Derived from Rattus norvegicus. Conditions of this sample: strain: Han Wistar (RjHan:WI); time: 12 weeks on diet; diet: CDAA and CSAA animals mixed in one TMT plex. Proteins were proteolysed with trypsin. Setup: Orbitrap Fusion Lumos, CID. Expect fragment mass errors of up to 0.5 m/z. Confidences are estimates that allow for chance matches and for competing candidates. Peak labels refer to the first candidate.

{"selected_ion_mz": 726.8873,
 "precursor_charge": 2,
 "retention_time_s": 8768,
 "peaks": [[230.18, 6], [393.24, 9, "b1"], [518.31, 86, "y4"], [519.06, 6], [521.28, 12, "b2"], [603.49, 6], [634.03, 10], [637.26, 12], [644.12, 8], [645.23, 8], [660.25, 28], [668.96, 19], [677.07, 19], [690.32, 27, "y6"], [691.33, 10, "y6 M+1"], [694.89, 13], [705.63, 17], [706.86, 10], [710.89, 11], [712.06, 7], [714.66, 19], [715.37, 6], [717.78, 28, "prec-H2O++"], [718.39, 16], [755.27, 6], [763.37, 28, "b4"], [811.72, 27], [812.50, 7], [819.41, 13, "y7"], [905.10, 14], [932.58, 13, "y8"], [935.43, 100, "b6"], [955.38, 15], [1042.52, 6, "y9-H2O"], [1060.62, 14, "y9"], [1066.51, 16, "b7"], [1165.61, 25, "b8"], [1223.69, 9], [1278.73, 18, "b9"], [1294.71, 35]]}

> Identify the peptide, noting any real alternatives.
1. [+229.1629]-YQLEGDMVLR	secure, 99%

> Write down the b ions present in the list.
b1, b2, b4, b6, b7, b8 and b9.

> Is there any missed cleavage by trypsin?
None were missed.

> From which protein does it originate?
3-hydroxyanthranilate 3,4-dioxygenase (Haao, P46953), residues 56 to 65.